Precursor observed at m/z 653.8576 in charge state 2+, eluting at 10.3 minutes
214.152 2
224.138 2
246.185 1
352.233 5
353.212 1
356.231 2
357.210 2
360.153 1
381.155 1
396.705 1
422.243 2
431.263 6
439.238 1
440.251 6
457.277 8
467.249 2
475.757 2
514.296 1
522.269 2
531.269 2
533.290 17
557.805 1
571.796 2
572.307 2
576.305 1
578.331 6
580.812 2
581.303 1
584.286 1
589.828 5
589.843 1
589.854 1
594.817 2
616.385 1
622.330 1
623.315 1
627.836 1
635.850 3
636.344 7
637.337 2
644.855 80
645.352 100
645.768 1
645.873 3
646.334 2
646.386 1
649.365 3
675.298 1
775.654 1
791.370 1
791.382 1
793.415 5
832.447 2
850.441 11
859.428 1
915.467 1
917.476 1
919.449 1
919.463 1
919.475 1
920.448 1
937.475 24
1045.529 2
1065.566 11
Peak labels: a2 = 214.152, b2-H2O = 224.138, y2 = 246.185, b3-H2O = 352.233, b3-NH3 = 353.212, y3-H2O = 356.231, y3-NH3 = 357.210, y4 = 431.263, b4-NH3 = 440.251, b4 = 457.277, b10(2+) = 467.249, b5 = 514.296, b11-H2O(2+) = 522.269, b11(2+) = 531.269, y11(2+) = 533.290, b12-H2O(2+) = 571.796, y5 = 578.331, b12(2+) = 580.812, y12(2+) = 589.828, precursor-H2O(2+) = 644.855, precursor-NH3(2+) = 645.352, y6 = 649.365, y8 = 793.415, y9-H2O = 832.447, y9 = 850.441, b9-NH3 = 859.428, b10-H2O = 915.467, y10-H2O = 919.463, y10-NH3 = 920.448, y10 = 937.475, y11 = 1065.566
Possible identities:
1. QLKSGGSAFGQVK (prob. 99%)
Modified residues: none | Molecular formula: C57H95N17O18 | Theoretical neutral mass: 1305.7041 Da | Mass error: -2.6 ppm | Bonds covered: 11 of 12 | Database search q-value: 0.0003 | Order not shown by the fragments: G6-S7

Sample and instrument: Organism of origin: Mus musculus. Protease treatment was omitted before the peptides were measured. Analysis was carried out on timsTOF HT.